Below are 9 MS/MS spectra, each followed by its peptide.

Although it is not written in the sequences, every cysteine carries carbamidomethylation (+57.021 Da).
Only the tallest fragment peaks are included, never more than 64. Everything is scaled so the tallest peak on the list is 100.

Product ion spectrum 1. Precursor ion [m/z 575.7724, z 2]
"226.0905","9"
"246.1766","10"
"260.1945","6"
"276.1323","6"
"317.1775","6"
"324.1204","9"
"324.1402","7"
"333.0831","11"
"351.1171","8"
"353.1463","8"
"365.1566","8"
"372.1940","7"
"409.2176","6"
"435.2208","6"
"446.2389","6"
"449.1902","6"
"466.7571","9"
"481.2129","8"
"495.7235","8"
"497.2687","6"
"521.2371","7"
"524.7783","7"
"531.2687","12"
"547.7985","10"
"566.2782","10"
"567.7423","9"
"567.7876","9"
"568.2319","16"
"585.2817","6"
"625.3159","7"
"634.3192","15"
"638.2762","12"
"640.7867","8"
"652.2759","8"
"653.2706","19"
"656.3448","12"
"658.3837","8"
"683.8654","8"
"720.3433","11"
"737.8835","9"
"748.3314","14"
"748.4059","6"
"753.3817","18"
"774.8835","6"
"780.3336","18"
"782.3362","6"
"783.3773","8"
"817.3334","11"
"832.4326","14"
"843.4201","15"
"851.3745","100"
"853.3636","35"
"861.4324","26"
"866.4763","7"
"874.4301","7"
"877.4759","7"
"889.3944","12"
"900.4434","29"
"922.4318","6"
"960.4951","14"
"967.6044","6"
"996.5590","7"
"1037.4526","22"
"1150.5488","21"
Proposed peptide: LWAQMQMDK
Conf.: confident
PTMs: none
Precursor error: -0.7 ppm
Protein match: Ran-binding protein 3 (Ranbp3, Q9CT10)
Annotated peaks: y7 (851.3745), y8 (1037.4526), y6 (780.3336), b7 (889.3944), y5 (652.2759), y4 (521.2371)

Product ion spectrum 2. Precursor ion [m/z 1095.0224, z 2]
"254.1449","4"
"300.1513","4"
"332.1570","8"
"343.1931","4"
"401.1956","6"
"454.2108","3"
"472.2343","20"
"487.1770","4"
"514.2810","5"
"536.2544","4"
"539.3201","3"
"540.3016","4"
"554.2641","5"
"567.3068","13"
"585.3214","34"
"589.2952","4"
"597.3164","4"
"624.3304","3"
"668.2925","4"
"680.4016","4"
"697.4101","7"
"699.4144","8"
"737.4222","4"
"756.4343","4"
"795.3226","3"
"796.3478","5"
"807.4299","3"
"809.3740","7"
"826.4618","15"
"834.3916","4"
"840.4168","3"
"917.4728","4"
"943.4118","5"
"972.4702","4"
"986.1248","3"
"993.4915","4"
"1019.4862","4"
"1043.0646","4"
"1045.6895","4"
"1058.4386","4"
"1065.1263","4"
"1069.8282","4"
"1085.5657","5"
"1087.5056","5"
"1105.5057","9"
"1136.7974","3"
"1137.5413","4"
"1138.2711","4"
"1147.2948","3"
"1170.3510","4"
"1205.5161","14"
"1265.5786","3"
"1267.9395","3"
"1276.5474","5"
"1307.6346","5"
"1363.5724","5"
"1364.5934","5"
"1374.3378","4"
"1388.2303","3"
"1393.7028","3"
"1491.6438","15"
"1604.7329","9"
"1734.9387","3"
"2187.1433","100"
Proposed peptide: ATVAEILGASAFDFQDENYK
Conf.: confident
PTMs: none
Precursor error: -1.0 ppm
Protein match: DNA segment, Chr 17, human D6S56E 5 (D17H6S56E-5, A0ABJ3HKP8)
Annotated peaks: b6 (585.3214), b5 (472.2343), y13 (1491.6438), b9 (826.4618), y9 (1205.5161), b6-18 (567.3068), y14 (1604.7329), y11 (1363.5724), y6 (796.3478), y7 (943.4118), y10 (1276.5474), b7-18 (680.4016), b8-18 (737.4222), int. QDEN (487.1770), b3-18 (254.1449), b4 (343.1931), y8 (1058.4386), y5 (668.2925), b14 (1393.7028)

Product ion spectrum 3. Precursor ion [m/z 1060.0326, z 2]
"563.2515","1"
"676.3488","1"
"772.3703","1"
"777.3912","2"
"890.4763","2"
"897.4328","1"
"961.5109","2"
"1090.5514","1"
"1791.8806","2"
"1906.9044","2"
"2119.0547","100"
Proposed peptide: VIDSLEDEKEALTLAMADR
Conf.: probable
PTMs: none
Precursor error: -0.4 ppm
Protein match: Synemin (Synm, Q70IV5)
Annotated peaks: precursor (2119.0547), y7 (777.3912), y16 (1791.8806), y9 (961.5109), y8 (890.4763), y17 (1906.9044), y10 (1090.5514), y6 (676.3488), b7 (772.3703)

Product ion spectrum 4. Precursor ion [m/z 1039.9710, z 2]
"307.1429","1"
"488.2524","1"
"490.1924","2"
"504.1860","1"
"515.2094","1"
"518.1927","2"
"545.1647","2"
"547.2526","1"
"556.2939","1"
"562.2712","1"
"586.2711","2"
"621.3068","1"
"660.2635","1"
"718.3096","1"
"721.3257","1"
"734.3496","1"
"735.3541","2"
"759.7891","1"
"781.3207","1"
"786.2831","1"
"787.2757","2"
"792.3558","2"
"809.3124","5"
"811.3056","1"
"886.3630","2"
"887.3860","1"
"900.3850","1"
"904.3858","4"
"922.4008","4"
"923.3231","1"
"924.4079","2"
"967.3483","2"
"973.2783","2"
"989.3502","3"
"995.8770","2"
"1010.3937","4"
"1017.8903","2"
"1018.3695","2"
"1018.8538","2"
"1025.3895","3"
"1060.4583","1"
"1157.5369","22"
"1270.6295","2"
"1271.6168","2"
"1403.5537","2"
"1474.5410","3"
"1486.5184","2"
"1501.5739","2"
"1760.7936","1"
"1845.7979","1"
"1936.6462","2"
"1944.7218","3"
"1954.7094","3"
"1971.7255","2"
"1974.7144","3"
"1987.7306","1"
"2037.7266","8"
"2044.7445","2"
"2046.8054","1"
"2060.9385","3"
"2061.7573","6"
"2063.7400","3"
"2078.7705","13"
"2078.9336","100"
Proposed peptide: TMSSECLLPYYTAHSYR
Conf.: probable
PTMs: only the fixed ones
Precursor error: +1.8 ppm
Protein match: Golgi-associated RAB2B interactor protein 3 (Garin3, Q5STT6)
Annotated peaks: precursor (2078.9336), y9 (1157.5369), b7 (809.3124), b8-18 (904.3858), b8 (922.4008), y10 (1270.6295), b5-18 (518.1927), y6 (734.3496), y4 (562.2712), a7 (781.3207)

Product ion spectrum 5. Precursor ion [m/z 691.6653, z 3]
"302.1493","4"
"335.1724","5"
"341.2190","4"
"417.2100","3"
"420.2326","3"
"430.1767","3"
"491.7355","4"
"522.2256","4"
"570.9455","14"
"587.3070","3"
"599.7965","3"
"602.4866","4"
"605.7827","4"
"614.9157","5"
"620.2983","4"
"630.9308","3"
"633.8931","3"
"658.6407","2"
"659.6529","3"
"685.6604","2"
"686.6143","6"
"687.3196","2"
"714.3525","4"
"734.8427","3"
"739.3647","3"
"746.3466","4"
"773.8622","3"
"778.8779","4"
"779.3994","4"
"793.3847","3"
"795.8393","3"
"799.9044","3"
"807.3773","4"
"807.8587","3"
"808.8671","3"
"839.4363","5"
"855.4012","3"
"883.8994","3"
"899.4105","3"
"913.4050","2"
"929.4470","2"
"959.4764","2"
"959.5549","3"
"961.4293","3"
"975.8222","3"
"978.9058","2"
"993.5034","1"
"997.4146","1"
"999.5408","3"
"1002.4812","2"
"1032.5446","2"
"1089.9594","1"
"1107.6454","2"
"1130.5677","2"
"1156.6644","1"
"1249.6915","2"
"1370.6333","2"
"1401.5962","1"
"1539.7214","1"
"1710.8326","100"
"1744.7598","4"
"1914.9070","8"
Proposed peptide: ASGFPGETRPSIWGECPPK
Conf.: probable
PTMs: only the fixed ones
Precursor error: -2.2 ppm
Protein match: Myosin light chain kinase, smooth muscle (Mylk, Q6PDN3)
Annotated peaks: y15 (1710.8326), y17 (1914.9070), y14^2 (807.3773), y12^2 (714.3525), y3 (341.2190), int. GFP (302.1493), y13^2 (778.8779), b10-18^2 (491.7355), precursor-18^3 (685.6604), y6 (687.3196), y16^2 (929.4470), y13-17 (1539.7214)

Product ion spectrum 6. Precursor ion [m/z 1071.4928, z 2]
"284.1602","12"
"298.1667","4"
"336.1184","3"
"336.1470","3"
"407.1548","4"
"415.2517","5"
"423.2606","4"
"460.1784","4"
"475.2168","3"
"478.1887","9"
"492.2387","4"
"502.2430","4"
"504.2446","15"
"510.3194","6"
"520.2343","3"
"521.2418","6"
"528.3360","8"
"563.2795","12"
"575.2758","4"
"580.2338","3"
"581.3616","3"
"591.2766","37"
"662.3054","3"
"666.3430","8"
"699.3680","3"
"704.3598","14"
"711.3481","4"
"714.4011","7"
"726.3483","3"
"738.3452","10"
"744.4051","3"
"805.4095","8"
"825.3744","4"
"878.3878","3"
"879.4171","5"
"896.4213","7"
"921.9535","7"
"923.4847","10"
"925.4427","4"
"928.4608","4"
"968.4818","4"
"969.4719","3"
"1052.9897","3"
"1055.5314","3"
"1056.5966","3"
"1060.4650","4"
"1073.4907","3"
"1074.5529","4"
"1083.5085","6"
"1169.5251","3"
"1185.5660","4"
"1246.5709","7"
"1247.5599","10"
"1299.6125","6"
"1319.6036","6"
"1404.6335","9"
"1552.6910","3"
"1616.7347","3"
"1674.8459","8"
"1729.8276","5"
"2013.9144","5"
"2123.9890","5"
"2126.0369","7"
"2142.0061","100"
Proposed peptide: AAGYDLFSAYDYTISPMEK
Conf.: confident
PTMs: none
Precursor error: +2.2 ppm
Protein match: Deoxyuridine 5'-triphosphate nucleotidohydrolase (Dut, Q9CQ43)
Annotated peaks: b6 (591.2766), y4 (504.2446), y6 (704.3598), a6 (563.2795), b7 (738.3452), y12 (1404.6335), b5 (478.1887), y7 (805.4095), y10 (1246.5709), b9 (896.4213), y11-18 (1299.6125), y9 (1083.5085), int. AGYD (407.1548), y8 (968.4818), b5-18 (460.1784), b8 (825.3744), int. GYD (336.1184), b9-18 (878.3878)

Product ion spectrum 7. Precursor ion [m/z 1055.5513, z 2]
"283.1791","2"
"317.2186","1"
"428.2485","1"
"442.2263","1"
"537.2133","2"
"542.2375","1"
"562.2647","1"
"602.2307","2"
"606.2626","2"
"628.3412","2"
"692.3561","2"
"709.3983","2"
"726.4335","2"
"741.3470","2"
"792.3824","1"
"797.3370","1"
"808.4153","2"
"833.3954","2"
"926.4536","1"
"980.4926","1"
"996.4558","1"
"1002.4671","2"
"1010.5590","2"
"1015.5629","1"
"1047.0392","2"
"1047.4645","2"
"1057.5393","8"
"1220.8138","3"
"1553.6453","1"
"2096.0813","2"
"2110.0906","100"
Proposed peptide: RSTCTINYSTSLPLAQGIK
Conf.: probable
PTMs: only the fixed ones
Precursor error: -0.4 ppm
Protein match: Alpha-aminoadipic semialdehyde dehydrogenase (Aldh7a1, Q9DBF1)
Annotated peaks: precursor (2110.0906), b7 (833.3954), b13^2 (741.3470), b5 (606.2626), precursor-17^2 (1047.0392), y4-17 (428.2485), b8 (996.4558), b9^2 (542.2375), y3 (317.2186)

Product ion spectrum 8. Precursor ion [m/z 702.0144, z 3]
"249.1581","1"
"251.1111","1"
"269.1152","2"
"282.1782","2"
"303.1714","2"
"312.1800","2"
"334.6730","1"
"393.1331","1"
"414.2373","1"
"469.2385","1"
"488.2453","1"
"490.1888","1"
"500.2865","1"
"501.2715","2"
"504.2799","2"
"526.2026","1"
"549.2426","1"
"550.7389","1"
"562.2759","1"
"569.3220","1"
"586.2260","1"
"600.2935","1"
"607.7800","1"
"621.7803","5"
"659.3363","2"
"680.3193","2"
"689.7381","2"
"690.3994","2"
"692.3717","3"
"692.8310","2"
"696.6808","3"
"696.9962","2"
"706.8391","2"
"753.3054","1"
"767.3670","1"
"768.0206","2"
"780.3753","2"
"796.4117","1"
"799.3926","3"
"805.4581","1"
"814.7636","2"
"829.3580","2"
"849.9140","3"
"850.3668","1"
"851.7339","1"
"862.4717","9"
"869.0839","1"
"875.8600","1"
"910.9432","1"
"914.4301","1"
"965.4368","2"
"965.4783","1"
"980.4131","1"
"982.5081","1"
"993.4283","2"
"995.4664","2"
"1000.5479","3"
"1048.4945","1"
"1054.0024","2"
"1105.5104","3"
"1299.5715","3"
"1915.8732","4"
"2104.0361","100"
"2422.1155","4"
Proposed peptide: ERPQTGCYIHGLFLEGAR
Conf.: probable
PTMs: only the fixed ones
Precursor error: -5.0 ppm
Protein match: Dynein axonemal heavy chain 1 (Dnah1, E9Q8T7)
Annotated peaks: precursor (2104.0361), y8 (862.4717), b10^2 (621.7803), y6 (692.3717), b11 (1299.5715), b9 (1105.5104), b13^2 (780.3753), b12^2 (706.8391), b7 (829.3580), y7 (805.4581), b17^2 (965.4783), y9-17 (982.5081)

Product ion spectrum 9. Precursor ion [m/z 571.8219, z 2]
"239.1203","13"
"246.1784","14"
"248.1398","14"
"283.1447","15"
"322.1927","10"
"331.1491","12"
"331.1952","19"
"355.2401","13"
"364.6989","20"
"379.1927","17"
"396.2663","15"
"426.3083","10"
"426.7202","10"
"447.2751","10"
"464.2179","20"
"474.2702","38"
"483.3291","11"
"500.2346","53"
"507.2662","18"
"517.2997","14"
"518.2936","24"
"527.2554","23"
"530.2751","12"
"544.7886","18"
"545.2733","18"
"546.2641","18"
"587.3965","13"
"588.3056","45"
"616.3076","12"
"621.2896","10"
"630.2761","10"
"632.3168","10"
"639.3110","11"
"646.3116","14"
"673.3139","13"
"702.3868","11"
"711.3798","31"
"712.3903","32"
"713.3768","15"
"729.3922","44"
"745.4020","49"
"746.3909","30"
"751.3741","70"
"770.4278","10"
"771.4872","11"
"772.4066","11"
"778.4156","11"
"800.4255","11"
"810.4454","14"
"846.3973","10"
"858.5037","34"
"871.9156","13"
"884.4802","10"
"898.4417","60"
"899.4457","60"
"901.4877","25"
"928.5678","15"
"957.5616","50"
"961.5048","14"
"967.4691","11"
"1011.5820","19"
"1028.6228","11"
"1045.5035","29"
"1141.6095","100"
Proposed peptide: GQVLLDGVDVK
Conf.: probable
PTMs: none
Precursor error: -4.4 ppm
Protein match: ATP-binding cassette sub-family B member 5 (Abcb5, B5X0E4)
Annotated peaks: y9 (957.5616), y7 (745.4020), y8 (858.5037), y7-17^2 (364.6989), y5 (517.2997), y2 (246.1784), y6 (632.3168)

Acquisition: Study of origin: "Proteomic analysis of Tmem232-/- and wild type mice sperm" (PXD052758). The material is from Mus musculus. Proteins were subjected to digestion with trypsin. Measurements were performed with timsTOF Pro as the instrument. Charge deconvolution was applied to those fragments whose charge was readable.